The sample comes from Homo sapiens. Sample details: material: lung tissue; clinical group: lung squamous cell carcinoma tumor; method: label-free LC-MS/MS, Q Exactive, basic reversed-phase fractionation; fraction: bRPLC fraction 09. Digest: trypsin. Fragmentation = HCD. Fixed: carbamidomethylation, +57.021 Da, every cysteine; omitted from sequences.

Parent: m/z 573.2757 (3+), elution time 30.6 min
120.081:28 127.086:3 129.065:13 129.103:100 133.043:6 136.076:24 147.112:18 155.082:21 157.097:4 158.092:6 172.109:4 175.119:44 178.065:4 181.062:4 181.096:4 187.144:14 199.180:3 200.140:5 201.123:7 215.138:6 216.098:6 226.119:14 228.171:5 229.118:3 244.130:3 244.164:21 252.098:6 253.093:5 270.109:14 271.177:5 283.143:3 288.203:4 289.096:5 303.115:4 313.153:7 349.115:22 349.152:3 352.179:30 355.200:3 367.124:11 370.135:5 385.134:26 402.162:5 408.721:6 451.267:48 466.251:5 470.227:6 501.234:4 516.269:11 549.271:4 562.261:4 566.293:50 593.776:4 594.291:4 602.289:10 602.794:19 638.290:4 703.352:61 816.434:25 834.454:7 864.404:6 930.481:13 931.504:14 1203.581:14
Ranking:
1. (carb)-KDDLGDTNLHDYLR (prob. 99%)
Modifications: carbamylation on the N-terminus; Chemical formula: C72H112N22O27; Theoretical neutral mass: 1716.8067 Da; Mass error: -0.8 ppm; Share of listed intensity explained: 51%; Backbone bonds with an ion: 11 of 13; Precursor neutral mass: 1716.805 Da; Residues the ladder does not order: G5-D6
Labelled peaks: Imm-Y (136.08) | y_1-NH3+ (158.09) | b_1+ (172.11) | y_1+ (175.12) | DL-CO internal (201.12) | TN internal (216.10) | DL internal (229.12) | HD internal (253.09) | b_2-NH3+ (270.11) | y_2-NH3+ (271.18) | y_2+ (288.20) | y_5++ (352.18) | b_3-NH3+ (385.13) | b_3+ (402.16) | y_6++ (408.72) | y_3+ (451.27) | y_8++ (516.27) | y_4-NH3+ (549.27) | y_4+ (566.29) | y_10-NH3++ (593.78) | y_10++ (602.29) | y_5+ (703.35) | y_6+ (816.43) | y_7+ (930.48) | y_10+ (1203.58)